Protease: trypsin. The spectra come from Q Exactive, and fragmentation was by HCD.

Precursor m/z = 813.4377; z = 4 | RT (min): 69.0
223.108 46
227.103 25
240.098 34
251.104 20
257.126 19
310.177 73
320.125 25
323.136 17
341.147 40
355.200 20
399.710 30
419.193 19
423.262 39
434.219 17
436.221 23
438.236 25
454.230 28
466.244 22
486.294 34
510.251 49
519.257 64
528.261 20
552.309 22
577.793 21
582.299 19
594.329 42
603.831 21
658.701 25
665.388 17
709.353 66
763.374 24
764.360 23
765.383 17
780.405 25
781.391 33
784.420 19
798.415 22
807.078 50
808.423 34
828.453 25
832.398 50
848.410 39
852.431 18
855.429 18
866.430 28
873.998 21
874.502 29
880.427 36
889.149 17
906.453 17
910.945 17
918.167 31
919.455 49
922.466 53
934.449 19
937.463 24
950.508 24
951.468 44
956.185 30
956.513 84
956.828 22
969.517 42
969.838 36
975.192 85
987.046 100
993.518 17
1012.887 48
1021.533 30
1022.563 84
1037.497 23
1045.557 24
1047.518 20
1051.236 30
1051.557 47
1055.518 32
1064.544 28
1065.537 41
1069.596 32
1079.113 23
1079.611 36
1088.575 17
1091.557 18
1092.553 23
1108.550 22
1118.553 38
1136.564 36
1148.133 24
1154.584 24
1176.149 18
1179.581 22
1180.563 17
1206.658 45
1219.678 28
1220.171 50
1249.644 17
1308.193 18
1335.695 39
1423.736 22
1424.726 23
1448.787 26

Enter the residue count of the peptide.
29 amino acid residues.

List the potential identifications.
VDLGNSNLSGHLAPELGKLEHLQYLELYK
P(correct): 90%

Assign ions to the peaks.
987.046 is y16(2+), 975.192 is y26(3+), 956.513 is y7, 1022.563 is y17(2+), 310.177 is y2, 1220.171 is y21(2+) M+1, 1012.887 is y27(3+), 1206.658 is y9, 423.262 is y3, 1335.695 is y10, 1079.611 is y18(2+) M+1, 808.423 is b23(3+), 1069.596 is y8, 918.167 is y24(3+), 1051.236 is y28(3+), 956.185 is y25(3+), 874.502 is y14(2+) M+1, 1219.678 is y21(2+), 1448.787 is y11, 828.453 is y6, 1079.113 is y18(2+), 552.309 is y4, 873.998 is y14(2+), 603.831 is y9(2+), 784.420 is y20(3+), 1091.557 is b21(2+), 1176.149 is y20(2+), 889.149 is y23(3+), 665.388 is y5
Another precursor seems to contribute: SYSVADLNYPSFAVNVDGVGAYK [z=3] - 251.104 is b2, 438.236 is y4, 594.329 is y6, 709.353 is y7, 922.466 is y9, 1021.533 is y10, 1423.736 is y14